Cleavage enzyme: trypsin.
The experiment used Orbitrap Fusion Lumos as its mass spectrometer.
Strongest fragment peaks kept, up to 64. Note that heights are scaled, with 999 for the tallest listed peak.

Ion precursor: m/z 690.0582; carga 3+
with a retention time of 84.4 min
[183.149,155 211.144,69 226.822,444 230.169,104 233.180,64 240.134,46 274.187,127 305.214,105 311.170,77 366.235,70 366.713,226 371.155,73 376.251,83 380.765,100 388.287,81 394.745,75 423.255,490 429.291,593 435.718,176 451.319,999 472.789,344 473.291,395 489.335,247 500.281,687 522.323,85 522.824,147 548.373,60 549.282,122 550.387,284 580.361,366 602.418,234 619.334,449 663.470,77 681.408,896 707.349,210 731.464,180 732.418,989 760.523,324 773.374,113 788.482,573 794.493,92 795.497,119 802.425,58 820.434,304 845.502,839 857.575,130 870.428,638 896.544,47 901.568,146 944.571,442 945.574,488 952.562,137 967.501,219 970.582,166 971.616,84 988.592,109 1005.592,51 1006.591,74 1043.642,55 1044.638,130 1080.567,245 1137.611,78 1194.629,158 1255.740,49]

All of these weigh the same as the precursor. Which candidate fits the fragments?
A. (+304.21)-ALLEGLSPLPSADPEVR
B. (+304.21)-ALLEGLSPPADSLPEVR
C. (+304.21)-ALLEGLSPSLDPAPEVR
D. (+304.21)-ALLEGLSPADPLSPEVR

Candidate A. Number of matched b and y ions: 13 for A, 10 for B, 10 for C and 10 for D.

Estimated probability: 99%
Peak identities: 274.187 is y_2; 500.281 is y_4; 773.374 is y_7; 870.428 is y_8; 435.718 is y_8^2; 1080.567 is y_10; 376.251 is b_1; 489.335 is b_2; 602.418 is b_3; 731.464 is b_4; 788.482 is b_5; 901.568 is b_6; 988.592 is b_7; 970.582 is b_7-H2O; 371.155 is int(PSAD); 305.214 is cleaved tag
Further peaks fit a co-eluting peptide: (+304.21)-QADLLVVAGTITEK(+304.21), charge 3, m/z 689.42; its peaks: 451.319 is y_1; 580.361 is y_2; 619.334 is b_3; 681.408 is y_3; 732.418 is b_4; 794.493 is y_4; 845.502 is b_5; 944.571 is b_6; 952.562 is y_6; 1043.642 is b_7